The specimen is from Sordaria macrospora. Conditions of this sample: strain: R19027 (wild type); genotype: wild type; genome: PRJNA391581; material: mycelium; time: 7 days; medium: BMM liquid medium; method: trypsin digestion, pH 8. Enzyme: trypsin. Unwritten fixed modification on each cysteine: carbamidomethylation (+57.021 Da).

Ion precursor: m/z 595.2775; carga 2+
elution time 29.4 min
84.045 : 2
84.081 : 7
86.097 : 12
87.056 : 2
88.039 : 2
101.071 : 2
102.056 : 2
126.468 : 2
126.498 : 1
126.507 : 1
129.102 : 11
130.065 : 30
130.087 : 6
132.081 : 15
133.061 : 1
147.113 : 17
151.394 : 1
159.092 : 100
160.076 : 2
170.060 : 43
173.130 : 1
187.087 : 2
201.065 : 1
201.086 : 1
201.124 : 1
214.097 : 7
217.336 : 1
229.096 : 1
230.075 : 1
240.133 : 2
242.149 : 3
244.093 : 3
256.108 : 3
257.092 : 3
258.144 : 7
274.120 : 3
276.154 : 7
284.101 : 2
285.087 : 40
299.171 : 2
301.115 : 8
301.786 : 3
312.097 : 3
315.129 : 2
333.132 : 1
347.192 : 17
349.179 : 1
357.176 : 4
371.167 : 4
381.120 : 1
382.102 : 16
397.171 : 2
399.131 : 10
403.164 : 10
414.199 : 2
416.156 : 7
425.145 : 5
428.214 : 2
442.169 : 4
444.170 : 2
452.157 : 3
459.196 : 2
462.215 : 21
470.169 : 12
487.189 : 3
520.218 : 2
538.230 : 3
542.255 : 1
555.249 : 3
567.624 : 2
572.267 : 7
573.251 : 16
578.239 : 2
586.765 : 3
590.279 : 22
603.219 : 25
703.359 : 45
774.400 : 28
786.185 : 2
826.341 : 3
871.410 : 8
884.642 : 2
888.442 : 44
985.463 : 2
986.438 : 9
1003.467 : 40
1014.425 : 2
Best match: WDNALQDAEK, firm, 99%
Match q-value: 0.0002; From protein: STI1 domain-containing protein (SMACR_01394, A0A8S8ZUE7); Protein's organism: Sordaria macrospora; Precursor neutral mass: 1188.540 Da; Residues whose order the peaks leave open: none
Peak assignments: 84.045 = imm. E-H2O | 84.081 = imm. K-NH3 | 86.097 = imm. L/I | 87.056 = imm. N | 88.039 = imm. D | 101.071 = imm. Q | 102.056 = imm. E | 129.102 = y(1)-H2O | 130.087 = y(1)-NH3 | 147.113 = y(1) | 159.092 = imm. W | 201.086 = AE internal | 230.075 = DN internal | 242.149 = LQ internal | 244.093 = QD internal | 258.144 = y(2)-H2O | 274.120 = a(2) | 276.154 = y(2) | 284.101 = b(2)-H2O | 299.171 = NAL internal | 301.115 = DNA internal | 315.129 = QDA internal | 347.192 = y(3) | 357.176 = LQD internal | 399.131 = b(3)-NH3 | 414.199 = DNAL internal | 416.156 = b(3) | 428.214 = ALQD internal | 444.170 = QDAE internal | 459.196 = a(4) | 462.215 = y(4) | 470.169 = b(4)-NH3 | 487.189 = b(4) | 572.267 = y(5)-H2O | 573.251 = y(5)-NH3 | 586.765 = parent-NH3++ | 590.279 = y(5) | 703.359 = y(6) | 774.400 = y(7) | 826.341 = b(7)-NH3 | 871.410 = y(8)-NH3 | 888.442 = y(8) | 985.463 = y(9)-H2O | 986.438 = y(9)-NH3 | 1003.467 = y(9)